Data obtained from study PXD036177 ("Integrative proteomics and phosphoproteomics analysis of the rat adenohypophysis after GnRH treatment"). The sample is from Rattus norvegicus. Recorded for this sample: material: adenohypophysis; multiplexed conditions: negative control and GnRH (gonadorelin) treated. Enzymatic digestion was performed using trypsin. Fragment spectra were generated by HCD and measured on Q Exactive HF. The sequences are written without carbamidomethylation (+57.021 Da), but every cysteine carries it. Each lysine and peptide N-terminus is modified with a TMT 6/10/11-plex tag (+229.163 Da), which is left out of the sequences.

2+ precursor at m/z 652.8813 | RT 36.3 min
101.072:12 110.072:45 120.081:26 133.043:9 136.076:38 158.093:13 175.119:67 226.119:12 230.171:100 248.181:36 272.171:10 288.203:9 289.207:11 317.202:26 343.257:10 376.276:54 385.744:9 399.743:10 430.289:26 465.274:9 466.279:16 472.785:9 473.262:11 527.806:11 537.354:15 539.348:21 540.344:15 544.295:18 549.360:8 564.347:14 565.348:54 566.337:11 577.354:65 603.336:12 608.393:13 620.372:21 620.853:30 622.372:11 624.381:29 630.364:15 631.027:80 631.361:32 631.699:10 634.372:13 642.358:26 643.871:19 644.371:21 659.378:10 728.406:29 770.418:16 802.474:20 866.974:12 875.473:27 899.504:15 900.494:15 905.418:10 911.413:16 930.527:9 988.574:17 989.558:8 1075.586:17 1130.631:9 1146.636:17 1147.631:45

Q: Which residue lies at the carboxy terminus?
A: Arginine, symbol R.

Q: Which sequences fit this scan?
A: SIFPQQSLR [very high]

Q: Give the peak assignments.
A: 101.072 Imm-Q | 120.081 Imm-F | 158.093 y(1)-17 | 175.119 y(1) | 230.171 intact tag | 288.203 y(2) | 289.207 a(1) | 317.202 b(1) | 430.289 b(2) | 549.360 a(3) | 577.354 b(3) | 631.361 y(5) | 643.871 p-18^2 | 644.371 p-17^2 | 728.406 y(6) | 802.474 b(5) | 875.473 y(7) | 930.527 b(6) | 1130.631 b(8)